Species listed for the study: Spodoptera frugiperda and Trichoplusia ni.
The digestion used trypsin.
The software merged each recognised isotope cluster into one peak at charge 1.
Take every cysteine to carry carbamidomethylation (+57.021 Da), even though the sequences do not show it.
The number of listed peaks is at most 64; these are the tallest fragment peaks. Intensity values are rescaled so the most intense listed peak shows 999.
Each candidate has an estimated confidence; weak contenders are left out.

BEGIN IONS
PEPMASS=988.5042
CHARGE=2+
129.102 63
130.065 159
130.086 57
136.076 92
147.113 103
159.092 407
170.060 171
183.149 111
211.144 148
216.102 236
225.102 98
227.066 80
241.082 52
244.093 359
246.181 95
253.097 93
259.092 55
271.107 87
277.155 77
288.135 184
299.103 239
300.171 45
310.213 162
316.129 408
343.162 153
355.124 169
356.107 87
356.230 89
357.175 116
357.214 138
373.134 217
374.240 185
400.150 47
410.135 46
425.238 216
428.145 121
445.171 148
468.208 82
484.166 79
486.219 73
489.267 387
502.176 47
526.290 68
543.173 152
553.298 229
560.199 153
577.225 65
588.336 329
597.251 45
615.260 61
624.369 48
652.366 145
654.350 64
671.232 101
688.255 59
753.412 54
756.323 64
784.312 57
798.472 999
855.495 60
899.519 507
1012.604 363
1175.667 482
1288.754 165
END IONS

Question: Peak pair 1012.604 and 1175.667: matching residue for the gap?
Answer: That is a gap of 163.063, so it matches tyrosine (Y) (residue mass 163.063).

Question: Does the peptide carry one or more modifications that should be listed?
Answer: The answer is no.

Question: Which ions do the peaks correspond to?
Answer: y(1) at 147.11; y(2) at 246.18; y(3) at 374.24; y(4) at 489.27; y(5) at 588.34; y(7) at 798.47; y(8) at 899.52; y(9) at 1012.60; y(10) at 1175.67; y(11) at 1288.75; b(2) at 316.13; b(3) at 445.17; b(4) at 560.20; b(5) at 688.26; y(1)-H2O at 129.10; y(1)-NH3 at 130.09; y(3)-H2O at 356.23; y(3)-NH3 at 357.21; b(5)-NH3 at 671.23; b(6)-NH3 at 784.31; a(2) at 288.14; int PI-CO at 183.15; int PI at 211.14; int EE-H2O at 241.08; int DQ at 244.09; int EE at 259.09; int LY at 277.16; int PIV at 310.21; int VDQ at 343.16; int EDQ-H2O at 355.12; int DQL at 357.18; int EDQ at 373.13; int PIVD at 425.24; int EDQL at 486.22; int EEDQ at 502.18; int PIVDQ at 553.30; int PIVDQV at 652.37; imm. Y at 136.08; imm. W at 159.09

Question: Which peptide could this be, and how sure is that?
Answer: WEEDQLYLTPIVDQVK - near certain, 99%